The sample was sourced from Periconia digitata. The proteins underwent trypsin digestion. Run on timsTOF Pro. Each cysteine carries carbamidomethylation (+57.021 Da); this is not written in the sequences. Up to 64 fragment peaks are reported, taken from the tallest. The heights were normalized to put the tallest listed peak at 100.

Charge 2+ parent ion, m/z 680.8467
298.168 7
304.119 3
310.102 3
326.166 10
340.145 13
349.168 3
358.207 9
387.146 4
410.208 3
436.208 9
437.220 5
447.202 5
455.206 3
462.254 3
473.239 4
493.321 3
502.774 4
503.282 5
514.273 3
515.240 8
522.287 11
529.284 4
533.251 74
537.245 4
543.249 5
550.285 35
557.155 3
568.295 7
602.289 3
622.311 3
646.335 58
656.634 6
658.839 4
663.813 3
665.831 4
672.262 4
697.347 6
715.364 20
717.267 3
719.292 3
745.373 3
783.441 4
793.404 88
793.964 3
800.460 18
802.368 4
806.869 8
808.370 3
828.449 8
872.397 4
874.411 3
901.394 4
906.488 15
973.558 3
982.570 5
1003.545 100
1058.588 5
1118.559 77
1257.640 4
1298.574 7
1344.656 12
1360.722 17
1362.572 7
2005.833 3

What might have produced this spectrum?
EIDPIFIPSSDK
Reliability: 0.99

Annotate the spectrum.
- 340.145: b3-H2O
- 349.168: y3
- 387.146: int(PSSD)
- 436.208: y4
- 455.206: b4
- 473.239: int(DPIF)
- 515.240: y5-H2O
- 533.251: y5
- 550.285: b5-H2O
- 568.295: b5
- 646.335: y6
- 697.347: b6-H2O
- 715.364: b6
- 793.404: y7
- 828.449: b7
- 906.488: y8
- 1003.545: y9
- 1118.559: y10

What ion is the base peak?
At m/z 1003.545 the ion is y9, which denotes the last 9 residues (PIFIPSSDK), charge 1+.

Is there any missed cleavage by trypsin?
Missed sites: 0.